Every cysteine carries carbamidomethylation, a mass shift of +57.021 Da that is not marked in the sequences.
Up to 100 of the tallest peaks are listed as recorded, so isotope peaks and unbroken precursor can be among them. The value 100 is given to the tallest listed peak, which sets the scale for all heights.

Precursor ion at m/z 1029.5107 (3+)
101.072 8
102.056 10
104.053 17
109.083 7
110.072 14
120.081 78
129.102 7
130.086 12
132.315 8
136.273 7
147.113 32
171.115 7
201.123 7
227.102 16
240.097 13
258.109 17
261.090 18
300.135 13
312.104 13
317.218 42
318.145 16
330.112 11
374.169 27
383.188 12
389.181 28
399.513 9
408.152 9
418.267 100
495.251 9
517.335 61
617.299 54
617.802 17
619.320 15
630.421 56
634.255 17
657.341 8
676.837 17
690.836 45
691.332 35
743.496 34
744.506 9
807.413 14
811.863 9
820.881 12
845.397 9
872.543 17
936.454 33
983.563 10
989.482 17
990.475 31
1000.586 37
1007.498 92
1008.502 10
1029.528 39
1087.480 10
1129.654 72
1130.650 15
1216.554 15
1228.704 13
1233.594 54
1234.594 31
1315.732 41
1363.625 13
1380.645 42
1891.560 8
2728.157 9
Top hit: (ac)-QFAPIHAEAPEFMEMSVEQEILVTGIK
Conf.: 70%
What each peak is: 418.267 -> y4; 1007.498 -> b9; 120.081 -> Imm-F; 1129.654 -> y10; 517.335 -> y5; 630.421 -> y6; 617.299 -> b11^2; 1233.594 -> b11; 690.836 -> b12^2; 317.218 -> y3; 1380.645 -> b12; 1315.732 -> y12; 1000.586 -> y9; 691.332 -> b12^2 iso1; 743.496 -> y7; 936.454 -> b8; 147.113 -> y1; 990.475 -> b9-17; 1234.594 -> b11 iso1; 389.181 -> b3; 374.169 -> int PEF; 261.090 -> int ME; 634.255 -> int PEFME; 872.543 -> y8; 989.482 -> b9-18; 617.802 -> b11^2 iso1; 258.109 -> int EQ; 104.053 -> Imm-M; 318.145 -> b2; 227.102 -> int PE; 1130.650 -> y10 iso1; 619.320 -> int PIHAEA; 1216.554 -> b11-17; 110.072 -> Imm-H; 807.413 -> b7; 300.135 -> b2-18; 1228.704 -> y11; 1363.625 -> b12-17; 240.097 -> int EQ-18; 820.881 -> b14^2; 130.086 -> y1-17; 1008.502 -> b9 iso1; 102.056 -> Imm-E; 983.563 -> y9-17; 811.863 -> b14-18^2; 495.251 -> b9-18^2; 744.506 -> y7 iso1; 101.072 -> Imm-Q; 201.123 -> y4-17^2; 129.102 -> y1-18; 171.115 -> int GI

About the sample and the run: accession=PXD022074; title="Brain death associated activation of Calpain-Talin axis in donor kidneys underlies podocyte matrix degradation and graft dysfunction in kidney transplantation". The sample originates from Homo sapiens. Sample details: run type: fraction series; material: kidney cortex biopsy, pooled; fraction: gel slice 13. Proteins were subjected to digestion with trypsin. The instrument in this experiment was Q Exactive HF.